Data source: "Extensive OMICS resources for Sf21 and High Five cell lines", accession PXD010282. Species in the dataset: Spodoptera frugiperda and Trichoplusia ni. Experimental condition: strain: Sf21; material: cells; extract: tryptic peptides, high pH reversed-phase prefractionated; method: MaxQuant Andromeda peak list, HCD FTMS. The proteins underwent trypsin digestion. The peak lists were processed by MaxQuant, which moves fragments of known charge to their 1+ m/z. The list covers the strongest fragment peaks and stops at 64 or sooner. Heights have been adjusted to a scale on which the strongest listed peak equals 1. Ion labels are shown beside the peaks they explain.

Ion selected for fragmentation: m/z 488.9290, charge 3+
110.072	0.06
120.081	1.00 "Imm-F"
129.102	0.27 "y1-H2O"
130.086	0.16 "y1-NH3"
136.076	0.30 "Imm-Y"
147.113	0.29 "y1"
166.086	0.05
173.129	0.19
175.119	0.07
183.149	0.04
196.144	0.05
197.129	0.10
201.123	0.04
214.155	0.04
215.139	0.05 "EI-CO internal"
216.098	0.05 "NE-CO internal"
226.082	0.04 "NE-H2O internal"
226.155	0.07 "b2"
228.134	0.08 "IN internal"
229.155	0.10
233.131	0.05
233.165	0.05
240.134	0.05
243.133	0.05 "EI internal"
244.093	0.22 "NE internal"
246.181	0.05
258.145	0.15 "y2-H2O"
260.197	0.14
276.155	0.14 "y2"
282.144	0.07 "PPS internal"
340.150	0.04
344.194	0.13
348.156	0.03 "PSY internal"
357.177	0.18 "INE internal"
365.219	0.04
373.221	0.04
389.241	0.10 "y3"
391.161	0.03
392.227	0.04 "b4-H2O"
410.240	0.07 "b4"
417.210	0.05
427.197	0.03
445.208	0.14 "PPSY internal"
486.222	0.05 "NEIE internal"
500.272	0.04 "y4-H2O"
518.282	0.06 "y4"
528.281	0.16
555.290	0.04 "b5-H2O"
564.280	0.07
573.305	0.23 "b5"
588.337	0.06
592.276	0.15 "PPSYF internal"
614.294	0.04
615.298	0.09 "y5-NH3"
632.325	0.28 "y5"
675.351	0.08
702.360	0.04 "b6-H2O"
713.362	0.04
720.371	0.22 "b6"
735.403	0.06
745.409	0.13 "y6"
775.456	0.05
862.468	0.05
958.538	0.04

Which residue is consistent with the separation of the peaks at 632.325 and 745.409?
Subtraction gives 113.084, which matches the residue mass of leucine or isoleucine (L/I) (113.084).

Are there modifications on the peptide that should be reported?
None to report.

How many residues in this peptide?
It has 12 residues.

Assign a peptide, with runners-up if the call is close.
KPPSYFINEIEK - 0.99

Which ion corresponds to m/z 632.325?
The peak at m/z 632.325 belongs to y5, i.e. the last 5 residues (NEIEK), charge 1+.

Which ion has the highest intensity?
Ion Imm-F is the peak at m/z 120.081: the immonium ion of phenylalanine.

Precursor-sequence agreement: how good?
With a calculated m/z of 488.9293, the error comes to -0.6 ppm.